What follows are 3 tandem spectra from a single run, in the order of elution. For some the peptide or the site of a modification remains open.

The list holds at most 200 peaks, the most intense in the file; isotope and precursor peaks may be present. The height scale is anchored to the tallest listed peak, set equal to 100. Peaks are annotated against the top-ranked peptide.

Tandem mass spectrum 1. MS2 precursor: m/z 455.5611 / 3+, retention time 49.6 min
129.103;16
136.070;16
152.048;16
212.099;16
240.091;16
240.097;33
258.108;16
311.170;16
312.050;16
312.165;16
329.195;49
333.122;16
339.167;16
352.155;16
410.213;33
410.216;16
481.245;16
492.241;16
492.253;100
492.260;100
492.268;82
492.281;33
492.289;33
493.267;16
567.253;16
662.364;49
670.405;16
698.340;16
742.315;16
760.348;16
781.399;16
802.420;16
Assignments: 240.097 [b2-H2O], 258.108 [b2], 312.165 [y3-NH3], 329.195 [y3], 333.122 [int. AGM(ox)G], 339.167 [b3-H2O], 481.245 [b5-H2O], 492.253 [y4], 662.364 [y6], 742.315 [b8-H2O], 802.420 [y8-CH4SO]
Peptide call: EQVAAGM(ox)GIYGPR (0.90)
Modifications: oxidation on M7
Chemical formula: C58H93N17O19S
Mass error: +4.4 ppm
Precursor neutral mass: 1363.661 Da
Residues whose order the peaks leave open: E1-Q2, V3-M7, G8-I9, G11-R13

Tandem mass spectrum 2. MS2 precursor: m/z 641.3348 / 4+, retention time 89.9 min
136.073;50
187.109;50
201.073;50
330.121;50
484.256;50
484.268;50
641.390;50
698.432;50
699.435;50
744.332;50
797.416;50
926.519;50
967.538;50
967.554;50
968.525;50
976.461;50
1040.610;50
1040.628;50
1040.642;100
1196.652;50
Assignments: 484.268 [y4], 744.332 [b7], 797.416 [y7], 967.538 [y9], 1196.652 [y11]
Peptide call: VEAELSDYSVSSVTQGIEALAHTR (0.60); anything else (0.40)
Precursor neutral mass: 2561.310 Da

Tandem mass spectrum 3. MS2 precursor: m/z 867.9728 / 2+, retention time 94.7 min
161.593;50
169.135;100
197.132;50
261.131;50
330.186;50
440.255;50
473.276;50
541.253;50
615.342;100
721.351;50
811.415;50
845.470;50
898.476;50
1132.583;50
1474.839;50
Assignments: 261.131 [b2], 330.186 [a3], 615.342 [y7], 845.470 [b7]
Peptide call: M(ox)LPVFQIFAGGPLGSGK (0.60); anything else (0.40)
Precursor neutral mass: 1733.931 Da

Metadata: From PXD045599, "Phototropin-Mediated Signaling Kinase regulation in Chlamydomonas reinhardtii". Material from Chlamydomonas reinhardtii was analysed. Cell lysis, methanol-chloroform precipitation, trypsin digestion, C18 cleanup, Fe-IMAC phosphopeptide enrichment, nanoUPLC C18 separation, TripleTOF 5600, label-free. Protease for the digest: trypsin. The mass spectrometer used for acquisition was TripleTOF 5600.